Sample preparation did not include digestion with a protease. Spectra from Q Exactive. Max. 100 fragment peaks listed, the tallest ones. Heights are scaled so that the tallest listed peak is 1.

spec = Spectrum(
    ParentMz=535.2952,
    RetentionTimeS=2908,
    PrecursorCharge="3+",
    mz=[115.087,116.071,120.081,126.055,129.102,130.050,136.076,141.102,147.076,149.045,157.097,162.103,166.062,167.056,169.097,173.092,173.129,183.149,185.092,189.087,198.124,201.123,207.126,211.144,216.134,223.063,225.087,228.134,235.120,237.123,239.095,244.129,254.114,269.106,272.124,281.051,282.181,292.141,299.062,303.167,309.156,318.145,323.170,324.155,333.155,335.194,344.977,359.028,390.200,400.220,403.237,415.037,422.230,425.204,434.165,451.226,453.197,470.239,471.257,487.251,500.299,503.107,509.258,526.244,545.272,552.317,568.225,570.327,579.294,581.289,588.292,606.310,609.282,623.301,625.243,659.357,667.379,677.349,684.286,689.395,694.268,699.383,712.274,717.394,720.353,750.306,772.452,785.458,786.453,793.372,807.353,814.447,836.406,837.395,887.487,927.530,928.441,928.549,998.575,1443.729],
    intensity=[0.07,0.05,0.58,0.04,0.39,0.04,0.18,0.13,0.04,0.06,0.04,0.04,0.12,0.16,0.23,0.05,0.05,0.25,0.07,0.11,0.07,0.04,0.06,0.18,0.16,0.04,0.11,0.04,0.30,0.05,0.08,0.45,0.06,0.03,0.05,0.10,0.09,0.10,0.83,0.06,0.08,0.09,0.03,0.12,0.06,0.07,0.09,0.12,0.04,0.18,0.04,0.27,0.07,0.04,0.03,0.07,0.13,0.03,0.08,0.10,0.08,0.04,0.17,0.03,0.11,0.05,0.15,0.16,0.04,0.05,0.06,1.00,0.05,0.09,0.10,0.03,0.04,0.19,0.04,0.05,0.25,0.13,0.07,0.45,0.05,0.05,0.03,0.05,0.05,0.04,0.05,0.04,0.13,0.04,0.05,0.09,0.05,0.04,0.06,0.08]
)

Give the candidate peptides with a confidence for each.
TKGPSVFPLAPSSKST
Reliability: near certain
Other possibilities: -

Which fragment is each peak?
120.081 -> imm(F), 189.087 -> y2-H2O+, 254.114 -> internal PSS-H2O, 272.124 -> internal PSS, 282.181 -> internal PLA, 303.167 -> internal SSK, 335.194 -> y3+, 390.200 -> internal SSKS, 400.220 -> internal PSSK, 422.230 -> y4+, 471.257 -> b5+, 487.251 -> internal PSSKS, 509.258 -> y5+, 552.317 -> b6-H2O+, 570.327 -> b6+, 606.310 -> y6+, 659.357 -> y13++, 677.349 -> y7+, 689.395 -> a7+, 717.394 -> b7+, 786.453 -> a8+, 814.447 -> b8+, 887.487 -> y9+, 927.530 -> b9+, 998.575 -> b10+

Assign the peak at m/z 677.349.
The annotation at m/z 677.349 is y7+, which stands for the last 7 residues (APSSKST), charge 1+.

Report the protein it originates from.
Immunoglobulin gamma-1 heavy chain (P0DOX5), residues 122 to 137 (other genes whose proteins hold it: 1).

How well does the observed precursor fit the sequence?
theoretical_mz=535.2945; error=+1.3 ppm.

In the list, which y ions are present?
y3, y4, y5, y6, y7, y9 and y13.